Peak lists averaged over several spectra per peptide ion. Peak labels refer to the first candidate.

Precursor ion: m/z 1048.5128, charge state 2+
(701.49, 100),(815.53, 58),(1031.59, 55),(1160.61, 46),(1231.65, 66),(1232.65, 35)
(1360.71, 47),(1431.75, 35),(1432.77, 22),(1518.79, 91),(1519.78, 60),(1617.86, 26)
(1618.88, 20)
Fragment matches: 701.49 y6; 815.53 y7; 1031.59 y9; 1160.61 y10; 1231.65 y11; 1360.71 y12; 1431.75 y13; 1518.79 y14; 1617.86 y15; 1232.65 y11 13C; 1432.77 y13 13C; 1519.78 y14 13C; 1618.88 y15 13C
Leading candidate: FIAFVSAEAETDNPQSELK
Assignment confidence: near certain
Chemical formula: C93H142N22O33
Bond coverage: 9 of 18

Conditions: Source species: Zea mays. Precursor fragmentation: HCD. Fragments were measured at unit resolution, so match them within 0.5 m/z.